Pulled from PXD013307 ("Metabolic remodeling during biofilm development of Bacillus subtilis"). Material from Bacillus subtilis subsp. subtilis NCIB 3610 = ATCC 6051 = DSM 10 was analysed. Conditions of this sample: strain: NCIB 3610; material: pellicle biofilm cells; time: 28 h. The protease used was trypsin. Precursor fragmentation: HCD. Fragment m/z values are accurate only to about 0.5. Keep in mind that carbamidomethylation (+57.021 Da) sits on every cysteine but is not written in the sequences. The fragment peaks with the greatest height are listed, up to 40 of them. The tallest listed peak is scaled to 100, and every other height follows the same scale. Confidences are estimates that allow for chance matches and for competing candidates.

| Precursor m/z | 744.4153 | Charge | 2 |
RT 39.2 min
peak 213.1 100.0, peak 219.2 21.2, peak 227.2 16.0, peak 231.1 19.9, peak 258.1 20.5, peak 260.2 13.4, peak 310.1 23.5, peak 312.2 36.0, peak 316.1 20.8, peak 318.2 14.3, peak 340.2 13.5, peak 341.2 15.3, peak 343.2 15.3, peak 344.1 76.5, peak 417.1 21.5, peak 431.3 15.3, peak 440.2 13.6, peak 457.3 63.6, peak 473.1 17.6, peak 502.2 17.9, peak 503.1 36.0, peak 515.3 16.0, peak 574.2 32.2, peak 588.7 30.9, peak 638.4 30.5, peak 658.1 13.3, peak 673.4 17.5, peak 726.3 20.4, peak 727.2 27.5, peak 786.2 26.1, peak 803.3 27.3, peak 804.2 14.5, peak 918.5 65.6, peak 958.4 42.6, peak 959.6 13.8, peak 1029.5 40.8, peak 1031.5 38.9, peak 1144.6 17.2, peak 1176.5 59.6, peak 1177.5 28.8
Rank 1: VLVFAGDLTDRGPK
Reliability: very strong, 99%
Other possibilities: none
PTMs: none; Elemental formula: C67H110N18O20; Observed mass: 1486.816 Da; Order taken from the database: V1-L2, G6-L8, T9-D10, R11-K14
Peak labels:
  213.1 b2
  457.3 y4
  1176.5 y11
  958.4 y9
  1029.5 y10
  1031.5 b10
  312.2 b3
  588.7 y11^2
  638.4 y12^2
  1177.5 y11 isotope
  673.4 y6
  515.3 y10^2
  431.3 a4
  440.2 y4-NH3